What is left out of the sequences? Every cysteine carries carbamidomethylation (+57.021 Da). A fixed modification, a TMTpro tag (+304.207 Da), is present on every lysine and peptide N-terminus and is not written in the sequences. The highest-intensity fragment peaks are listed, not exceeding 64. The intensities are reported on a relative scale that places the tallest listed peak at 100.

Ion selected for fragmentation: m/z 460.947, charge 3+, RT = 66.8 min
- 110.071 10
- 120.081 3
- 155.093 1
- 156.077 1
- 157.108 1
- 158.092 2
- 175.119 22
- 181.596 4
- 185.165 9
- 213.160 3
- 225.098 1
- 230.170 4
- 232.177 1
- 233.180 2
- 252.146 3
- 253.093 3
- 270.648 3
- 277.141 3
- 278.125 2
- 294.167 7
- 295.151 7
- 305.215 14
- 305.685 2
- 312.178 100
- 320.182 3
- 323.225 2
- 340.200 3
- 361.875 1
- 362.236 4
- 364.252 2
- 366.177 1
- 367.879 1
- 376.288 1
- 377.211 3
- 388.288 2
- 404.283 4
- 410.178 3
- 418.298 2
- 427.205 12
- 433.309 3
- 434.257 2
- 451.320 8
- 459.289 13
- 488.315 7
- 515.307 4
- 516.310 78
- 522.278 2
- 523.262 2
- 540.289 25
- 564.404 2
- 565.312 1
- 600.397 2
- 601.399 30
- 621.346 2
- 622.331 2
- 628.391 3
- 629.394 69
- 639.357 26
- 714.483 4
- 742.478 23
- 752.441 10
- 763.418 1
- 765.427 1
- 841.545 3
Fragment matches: immonium H (110.07); y1-H2O (157.11); y1-NH3 (158.09); y1 (175.12); int. LV-CO (185.17); int. LV (213.16); int. DH-CO (225.10); int. DH (253.09); y4^2 (270.65); y2-H2O (294.17); y2-NH3 (295.15); whole tag (305.22); y2 (312.18); y5^2 (320.18); int. IDH (366.18); y3-NH3 (410.18); y3 (427.21); b2 (459.29); a3 (488.32); b3 (516.31); y4-H2O (522.28); y4-NH3 (523.26); y4 (540.29); a4 (601.40); y5-H2O (621.35); y5-NH3 (622.33); b4 (629.39); y5 (639.36); a5 (714.48); b5 (742.48); y6 (752.44); b6 (841.55)
Suggested sequence: PGGLLVIDHR
Est. probability: 0.99
Modifications: only the fixed ones
Formula: C56[13C]7H106N16[15N]2O16
Share of listed intensity explained: 86%
Bond coverage: 8 of 9
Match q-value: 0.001
Species: Mus musculus
Measured neutral mass: 1379.819 Da
Order not shown by the fragments: P1-G2

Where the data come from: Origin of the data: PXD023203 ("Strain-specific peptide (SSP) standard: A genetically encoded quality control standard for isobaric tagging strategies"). The biological material was derived from Mus musculus. Experimental condition: material: liver; mixed channels: liver from 8 mouse strains (129S1/SvImJ, A/J, C57BL/6J, CAST/EiJ, NOD/ShiLtJ, NZO/HlLtJ, PWK/PhJ, WSB/EiJ). The proteins underwent trypsin digestion. Spectra were acquired by HCD fragmentation; the instrument was Orbitrap Eclipse.